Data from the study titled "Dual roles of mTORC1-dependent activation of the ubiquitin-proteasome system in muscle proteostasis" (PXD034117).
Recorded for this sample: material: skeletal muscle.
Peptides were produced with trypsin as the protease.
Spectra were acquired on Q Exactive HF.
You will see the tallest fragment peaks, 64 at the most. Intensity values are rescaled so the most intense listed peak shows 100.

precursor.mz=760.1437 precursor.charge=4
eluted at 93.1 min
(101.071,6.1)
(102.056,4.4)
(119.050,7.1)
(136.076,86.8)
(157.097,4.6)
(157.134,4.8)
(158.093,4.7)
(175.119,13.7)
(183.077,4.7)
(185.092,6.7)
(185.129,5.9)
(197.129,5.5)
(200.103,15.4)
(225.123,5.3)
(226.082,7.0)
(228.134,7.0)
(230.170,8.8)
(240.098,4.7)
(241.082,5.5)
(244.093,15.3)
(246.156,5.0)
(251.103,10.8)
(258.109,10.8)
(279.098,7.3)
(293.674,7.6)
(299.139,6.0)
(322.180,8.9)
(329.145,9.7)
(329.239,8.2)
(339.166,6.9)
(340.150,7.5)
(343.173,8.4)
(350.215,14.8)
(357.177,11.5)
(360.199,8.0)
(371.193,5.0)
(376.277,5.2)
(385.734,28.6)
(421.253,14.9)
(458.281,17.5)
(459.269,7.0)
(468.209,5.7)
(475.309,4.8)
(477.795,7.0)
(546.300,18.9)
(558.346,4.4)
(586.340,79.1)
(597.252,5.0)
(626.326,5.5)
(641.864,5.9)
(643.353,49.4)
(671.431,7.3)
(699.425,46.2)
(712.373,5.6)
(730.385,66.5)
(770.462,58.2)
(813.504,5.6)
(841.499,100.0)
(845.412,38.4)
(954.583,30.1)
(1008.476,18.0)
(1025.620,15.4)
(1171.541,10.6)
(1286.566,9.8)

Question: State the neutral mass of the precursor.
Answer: 3036.546 Da, which is the difference m/z − 1.00728 multiplied by 4.

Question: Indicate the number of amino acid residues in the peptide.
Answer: The peptide has 25 residues.

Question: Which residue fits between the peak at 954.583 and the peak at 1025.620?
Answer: Peak-to-peak difference 71.037; matches alanine (A), residue mass 71.037.

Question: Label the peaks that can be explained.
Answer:
  101.07 immonium Q
  102.06 immonium E
  136.08 immonium Y
  157.10 int SP-CO
  157.13 int IA-CO
  158.09 y1-NH3
  175.12 y1
  185.09 int SP
  185.13 int IA
  200.10 int AQ
  226.08 int NE-H2O
  228.13 int LN
  230.17 cleaved tag
  240.10 int EQ-H2O
  244.09 int NE
  246.16 y2
  251.10 int DY-CO
  258.11 int EQ
  279.10 int DY
  322.18 y6²⁺
  329.15 int AQE
  329.24 b1
  339.17 int ELN-H2O
  343.17 y3-NH3
  357.18 int ELN
  360.20 y3
  371.19 int EQI
  458.28 b2
  459.27 y4
  546.30 y5
  558.35 a3
  586.34 b3
  626.33 y6-NH3
  643.35 y6
  671.43 a4
  699.43 b4
  712.37 y7-H2O
  730.39 y7
  770.46 b5
  813.50 a6
  841.50 b6
  845.41 y8
  954.58 b7
  1008.48 y9
  1025.62 b8
  1171.54 y10
  1286.57 y11

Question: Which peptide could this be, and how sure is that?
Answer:
1) (+229.16)-VEQIAAIAQELNELDYYDSPSVNAR (confidence 99%)

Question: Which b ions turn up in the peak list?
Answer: b1, b2, b3, b4, b5, b6, b7 and b8.

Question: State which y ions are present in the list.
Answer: y1, y2, y3, y4, y5, y6, y7, y8, y9, y10 and y11.

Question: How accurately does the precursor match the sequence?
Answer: Compared with the calculated m/z (760.1384), the error amounts to +7.0 ppm.